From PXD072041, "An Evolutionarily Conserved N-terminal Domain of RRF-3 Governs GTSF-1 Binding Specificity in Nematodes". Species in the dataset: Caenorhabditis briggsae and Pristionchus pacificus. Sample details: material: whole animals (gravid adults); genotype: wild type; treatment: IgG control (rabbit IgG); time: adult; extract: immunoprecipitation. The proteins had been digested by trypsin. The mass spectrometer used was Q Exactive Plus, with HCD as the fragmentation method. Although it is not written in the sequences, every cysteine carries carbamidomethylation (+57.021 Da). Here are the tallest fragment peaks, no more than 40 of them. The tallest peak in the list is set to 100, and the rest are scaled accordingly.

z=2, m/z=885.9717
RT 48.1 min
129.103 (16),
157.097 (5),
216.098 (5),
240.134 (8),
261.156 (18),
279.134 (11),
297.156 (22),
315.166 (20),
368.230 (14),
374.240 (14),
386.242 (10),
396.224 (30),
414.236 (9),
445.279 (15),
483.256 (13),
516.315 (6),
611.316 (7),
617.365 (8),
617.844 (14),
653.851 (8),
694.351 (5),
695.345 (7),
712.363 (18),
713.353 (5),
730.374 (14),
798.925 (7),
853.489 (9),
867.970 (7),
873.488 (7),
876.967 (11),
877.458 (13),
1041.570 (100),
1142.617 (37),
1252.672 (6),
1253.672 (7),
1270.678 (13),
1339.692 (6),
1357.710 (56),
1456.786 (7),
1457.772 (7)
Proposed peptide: GVGTVSQTPAQQTAALNK (99%)
Modified residues: none; Formula: C74H127N23O27; Explained intensity: 85%; Cleavages seen: 12 of 17; From protein: Drh-3 (WBGene00102740, A0A2A6BWA8); Position in protein: 794-811; Measured neutral mass: 1769.929 Da; Order taken from the database: G1-V2, G3-T4, P9-A10, N17-K18
Peaks accounted for:
129.10,a2
157.10,b2
216.10,SQ internal
261.16,y2
297.16,b4-H2O
315.17,b4
374.24,y3
386.24,a5
396.22,b5-H2O
414.24,b5
445.28,y4
483.26,b6-H2O
516.32,y5
611.32,b7-H2O
617.37,y6
712.36,b8-H2O
713.35,b8-NH3
730.37,b8
798.93,y16-H2O++
873.49,y8
876.97,precursor-H2O++
877.46,precursor-NH3++
1041.57,y10
1142.62,y11
1252.67,y12-H2O
1253.67,y12-H2O iso1
1270.68,y12
1339.69,y13-H2O
1357.71,y13
1456.79,y14